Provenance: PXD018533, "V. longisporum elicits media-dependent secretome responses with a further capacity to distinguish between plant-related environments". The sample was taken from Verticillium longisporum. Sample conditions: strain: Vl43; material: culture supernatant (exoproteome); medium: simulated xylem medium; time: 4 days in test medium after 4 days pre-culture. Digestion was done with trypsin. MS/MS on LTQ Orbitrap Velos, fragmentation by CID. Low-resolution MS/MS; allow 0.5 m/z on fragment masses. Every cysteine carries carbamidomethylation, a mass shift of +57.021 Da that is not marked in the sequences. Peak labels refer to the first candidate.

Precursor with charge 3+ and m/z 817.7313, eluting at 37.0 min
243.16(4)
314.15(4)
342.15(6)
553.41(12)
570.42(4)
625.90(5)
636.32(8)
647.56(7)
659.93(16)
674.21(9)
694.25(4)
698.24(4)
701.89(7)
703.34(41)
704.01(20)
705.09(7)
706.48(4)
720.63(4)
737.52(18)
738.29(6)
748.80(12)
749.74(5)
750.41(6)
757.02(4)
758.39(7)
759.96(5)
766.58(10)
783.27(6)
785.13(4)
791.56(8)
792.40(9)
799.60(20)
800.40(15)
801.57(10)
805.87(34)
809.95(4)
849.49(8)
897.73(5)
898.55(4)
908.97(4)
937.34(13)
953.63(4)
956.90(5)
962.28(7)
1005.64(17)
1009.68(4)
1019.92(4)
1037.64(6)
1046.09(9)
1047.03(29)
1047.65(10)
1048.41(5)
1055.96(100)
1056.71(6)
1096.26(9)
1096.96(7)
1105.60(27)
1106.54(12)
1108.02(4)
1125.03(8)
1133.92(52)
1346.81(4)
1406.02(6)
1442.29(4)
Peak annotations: 636.32 y6, 737.52 y7, 937.34 y9, 1105.60 y11, 553.41 y11++, 703.34 y13++, 897.73 y16++, 1055.96 y19++, 1133.92 y21++, 243.16 b3, 342.15 b4, 674.21 b12++, 1096.26 y20-H2O++, 748.80 b14-H2O++, 792.40 b15-H2O++, 314.15 a4, 1106.54 y11 M+1
Suggested sequence: NAGVTSQGLW(+31.99)HYPASITDTATTK
Assignment confidence: about even, 40%